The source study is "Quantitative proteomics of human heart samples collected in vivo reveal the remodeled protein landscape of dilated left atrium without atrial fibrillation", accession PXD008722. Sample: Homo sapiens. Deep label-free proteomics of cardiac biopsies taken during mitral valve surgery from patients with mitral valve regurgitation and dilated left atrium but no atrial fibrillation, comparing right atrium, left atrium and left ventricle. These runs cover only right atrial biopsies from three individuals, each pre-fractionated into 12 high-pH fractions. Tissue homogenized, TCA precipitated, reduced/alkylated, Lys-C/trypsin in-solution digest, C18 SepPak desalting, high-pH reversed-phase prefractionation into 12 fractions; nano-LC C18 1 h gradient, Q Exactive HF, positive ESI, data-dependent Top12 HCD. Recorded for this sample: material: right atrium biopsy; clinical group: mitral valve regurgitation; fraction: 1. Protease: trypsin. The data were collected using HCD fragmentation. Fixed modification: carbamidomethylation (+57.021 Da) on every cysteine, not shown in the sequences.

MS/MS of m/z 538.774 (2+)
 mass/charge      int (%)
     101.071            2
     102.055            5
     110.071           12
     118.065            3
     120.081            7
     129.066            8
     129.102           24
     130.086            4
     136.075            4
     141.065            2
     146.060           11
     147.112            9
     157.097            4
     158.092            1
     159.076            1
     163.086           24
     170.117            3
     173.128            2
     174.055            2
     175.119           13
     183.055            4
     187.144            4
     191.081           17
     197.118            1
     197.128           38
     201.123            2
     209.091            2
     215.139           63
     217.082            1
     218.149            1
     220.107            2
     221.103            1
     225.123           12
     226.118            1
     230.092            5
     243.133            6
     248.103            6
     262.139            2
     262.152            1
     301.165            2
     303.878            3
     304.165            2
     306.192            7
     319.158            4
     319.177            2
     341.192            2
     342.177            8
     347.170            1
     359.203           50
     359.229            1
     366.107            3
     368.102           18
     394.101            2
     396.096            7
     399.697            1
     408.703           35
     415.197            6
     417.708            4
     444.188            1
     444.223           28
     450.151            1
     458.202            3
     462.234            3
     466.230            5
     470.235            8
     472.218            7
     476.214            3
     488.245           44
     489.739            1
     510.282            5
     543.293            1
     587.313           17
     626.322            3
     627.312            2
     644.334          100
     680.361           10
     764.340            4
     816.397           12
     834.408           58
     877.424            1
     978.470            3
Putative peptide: EIW(kyn)GVEPSR (confidence 0.90)
Modifications: oxidation to kynurenine on W3 | Elemental formula: C47H73N13O16 | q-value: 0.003 | Measured neutral mass: 1075.533 Da | Order not shown by the fragments: E1-I2
Marked peaks:
102.055 → a1+
129.102 → internal GV-CO
157.097 → internal GV
158.092 → y1-NH3+
175.119 → y1+
215.139 → a2+
220.107 → internal W(kyn)G-CO
225.123 → b2-H2O+
243.133 → b2+
248.103 → internal W(kyn)G
262.152 → y2+
304.165 → internal IW(kyn)
341.192 → y3-H2O+
342.177 → y3-NH3+
347.170 → internal W(kyn)GV
359.203 → y3+
408.703 → y7-H2O++
415.197 → b3-H2O+
417.708 → y7++
470.235 → y4-H2O+
472.218 → b4-H2O+
476.214 → internal W(kyn)GVE
488.245 → y4+
587.313 → y5+
626.322 → y6-H2O+
627.312 → y6-NH3+
644.334 → y6+
816.397 → y7-H2O+
834.408 → y7+